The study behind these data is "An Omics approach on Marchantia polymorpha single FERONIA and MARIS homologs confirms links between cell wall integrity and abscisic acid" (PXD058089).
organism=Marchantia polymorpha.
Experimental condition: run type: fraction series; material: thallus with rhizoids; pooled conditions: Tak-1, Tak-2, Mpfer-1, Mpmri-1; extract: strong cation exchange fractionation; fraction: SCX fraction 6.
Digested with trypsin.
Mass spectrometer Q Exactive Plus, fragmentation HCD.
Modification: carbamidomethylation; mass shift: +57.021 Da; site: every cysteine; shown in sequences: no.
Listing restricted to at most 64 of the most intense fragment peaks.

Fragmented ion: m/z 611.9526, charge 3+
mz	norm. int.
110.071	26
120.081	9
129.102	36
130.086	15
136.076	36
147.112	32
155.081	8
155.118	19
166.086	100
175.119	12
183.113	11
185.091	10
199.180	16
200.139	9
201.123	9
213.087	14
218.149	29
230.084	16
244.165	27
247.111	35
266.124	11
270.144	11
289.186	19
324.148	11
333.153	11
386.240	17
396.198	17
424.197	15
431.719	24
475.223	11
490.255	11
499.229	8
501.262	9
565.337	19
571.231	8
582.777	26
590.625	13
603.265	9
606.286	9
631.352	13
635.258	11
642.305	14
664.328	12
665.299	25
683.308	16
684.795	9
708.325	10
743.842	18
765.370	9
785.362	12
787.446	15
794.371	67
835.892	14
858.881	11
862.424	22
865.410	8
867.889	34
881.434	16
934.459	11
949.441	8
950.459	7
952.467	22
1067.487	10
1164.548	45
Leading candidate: VM(+15.99)TANHPDAGGSDYLAAK
Reliability: confident
Mods: oxidation on M2
Molecular formula: C77H120N22O28S
Monoisotopic mass: 1832.8363 Da
Mass error: -0.2 ppm
Bonds covered: 12 of 17
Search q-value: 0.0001
Stretches of unproven order: N5-H6, G10-D13, Y14-L15
Annotation: 110.071 (immonium H), 129.102 (y1-H2O), 130.086 (y1-NH3), 136.076 (immonium Y), 147.112 (y1), 183.113 (b2-CH4SO), 185.091 (internal PD-CO), 200.139 (y2-H2O), 201.123 (y2-NH3), 213.087 (internal PD), 218.149 (y2), 247.111 (b2), 289.186 (y3), 565.337 (y5), 582.777 (y12^2), 635.258 (b13^2), 642.305 (y13-H2O^2), 708.325 (y14^2), 743.842 (y15^2), 785.362 (y16-H2O^2), 794.371 (y16^2), 835.892 (y17-CH4SO^2), 858.881 (y17-H2O^2), 867.889 (y17^2), 881.434 (y9), 934.459 (y10-H2O), 952.467 (y10), 1067.487 (y11), 1164.548 (y12)